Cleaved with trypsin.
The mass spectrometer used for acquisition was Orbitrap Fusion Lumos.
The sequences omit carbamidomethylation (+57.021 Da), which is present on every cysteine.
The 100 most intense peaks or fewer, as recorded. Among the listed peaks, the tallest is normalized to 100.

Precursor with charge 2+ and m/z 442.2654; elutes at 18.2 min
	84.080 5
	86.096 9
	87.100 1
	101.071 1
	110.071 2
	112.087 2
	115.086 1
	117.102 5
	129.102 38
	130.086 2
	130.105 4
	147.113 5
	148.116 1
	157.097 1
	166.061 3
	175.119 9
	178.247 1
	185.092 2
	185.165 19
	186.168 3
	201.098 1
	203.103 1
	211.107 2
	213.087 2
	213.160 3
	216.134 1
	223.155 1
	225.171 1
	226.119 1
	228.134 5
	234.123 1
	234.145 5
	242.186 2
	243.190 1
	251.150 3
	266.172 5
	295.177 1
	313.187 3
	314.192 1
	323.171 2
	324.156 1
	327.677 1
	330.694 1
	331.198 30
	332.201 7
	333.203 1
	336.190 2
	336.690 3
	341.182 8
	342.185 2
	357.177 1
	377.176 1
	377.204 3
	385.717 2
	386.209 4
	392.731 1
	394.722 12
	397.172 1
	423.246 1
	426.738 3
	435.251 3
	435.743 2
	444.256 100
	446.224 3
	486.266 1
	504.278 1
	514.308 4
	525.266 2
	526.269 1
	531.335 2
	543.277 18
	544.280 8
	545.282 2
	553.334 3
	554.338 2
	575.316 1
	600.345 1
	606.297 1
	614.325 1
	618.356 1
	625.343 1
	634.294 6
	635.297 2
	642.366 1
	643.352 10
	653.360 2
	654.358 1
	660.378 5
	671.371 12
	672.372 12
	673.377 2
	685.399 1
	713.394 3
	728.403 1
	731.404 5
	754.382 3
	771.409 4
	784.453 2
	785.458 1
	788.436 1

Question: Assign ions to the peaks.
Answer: 84.080 imm. K-NH3; 86.096 imm. L/I; 87.100 imm. L/I isotope; 129.102 y(1)-H2O+; 130.086 y(1)-NH3+; 130.105 y(1)-H2O+ isotope; 147.113 y(1)+; 148.116 y(1)+ isotope; 185.165 a(2)+; 186.168 a(2)+ isotope; 213.160 b(2)+; 216.134 y(2)-H2O+; 234.145 y(2)+; 313.187 y(3)-H2O+; 327.677 y(6)-NH3++; 331.198 y(3)+; 332.201 y(3)+ isotope; 333.203 y(3)+ 2nd isotope; 336.190 y(6)++; 341.182 int(KPD); 342.185 int(KPD) isotope; 392.731 y(7)++; 397.172 int(PDPS); 446.224 y(4)+; 525.266 y(5)-H2O+; 526.269 y(5)-H2O+ isotope; 543.277 y(5)+; 544.280 y(5)+ isotope; 545.282 y(5)+ 2nd isotope; 553.334 b(5)+; 554.338 b(5)+ isotope; 653.360 y(6)-H2O+; 654.358 y(6)-H2O+ isotope; 671.371 y(6)+; 784.453 y(7)+; 785.458 y(7)+ isotope

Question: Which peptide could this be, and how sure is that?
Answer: VIKPDPSK
Chance of being right: 0.99